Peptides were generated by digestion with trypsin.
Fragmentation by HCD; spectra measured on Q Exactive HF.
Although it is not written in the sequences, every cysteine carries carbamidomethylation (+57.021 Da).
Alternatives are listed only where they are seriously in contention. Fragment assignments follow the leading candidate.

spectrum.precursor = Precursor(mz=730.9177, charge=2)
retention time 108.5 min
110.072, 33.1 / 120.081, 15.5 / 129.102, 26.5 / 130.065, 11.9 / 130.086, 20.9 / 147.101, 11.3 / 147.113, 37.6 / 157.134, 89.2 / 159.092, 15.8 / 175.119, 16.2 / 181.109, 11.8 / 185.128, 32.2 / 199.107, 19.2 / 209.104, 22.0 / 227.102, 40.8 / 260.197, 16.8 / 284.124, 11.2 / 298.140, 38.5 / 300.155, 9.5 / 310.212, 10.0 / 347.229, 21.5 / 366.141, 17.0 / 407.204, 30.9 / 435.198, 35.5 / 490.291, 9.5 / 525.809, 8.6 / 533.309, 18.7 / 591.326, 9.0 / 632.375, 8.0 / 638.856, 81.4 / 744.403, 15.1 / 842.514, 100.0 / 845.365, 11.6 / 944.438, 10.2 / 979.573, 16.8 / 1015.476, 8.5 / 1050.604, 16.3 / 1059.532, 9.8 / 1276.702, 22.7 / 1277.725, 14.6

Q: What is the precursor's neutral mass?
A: 1459.821 Da. Working: subtract the proton mass 1.00728 from the m/z, then multiply by 2.

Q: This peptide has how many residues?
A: The peptide is 13 residues long.

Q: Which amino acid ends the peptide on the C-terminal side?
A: Lysine, i.e. K.

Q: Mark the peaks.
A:
110.07 imm. H
129.10 y1-H2O
130.09 y1-NH3
147.11 y1
157.13 a2
159.09 imm. W
181.11 internal-AH-CO
185.13 b2
199.11 internal-PE-CO
209.10 internal-AH
227.10 internal-PE
260.20 y2
298.14 internal-PEA
310.21 internal-PLV
347.23 y3
435.20 internal-PEAH
490.29 y8(2+)
525.81 y9(2+)
533.31 y4
632.38 y5
638.86 y11(2+)
842.51 y7
979.57 y8
1050.60 y9
1276.70 y11

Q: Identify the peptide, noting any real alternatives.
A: ALPEAHPLVWSLK, probability 0.99

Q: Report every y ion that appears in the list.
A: y1, y2, y3, y4, y5, y7, y8, y9 and y11.

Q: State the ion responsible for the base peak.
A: Assignment for m/z 842.514: y7, i.e. the last 7 residues (PLVWSLK), charge 1+.

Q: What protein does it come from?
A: Dynein axonemal heavy chain 7 (CHLRE_02g141606v5, A0A2K3E486), residues 18 to 30; it is shared, with other genes numbering 1.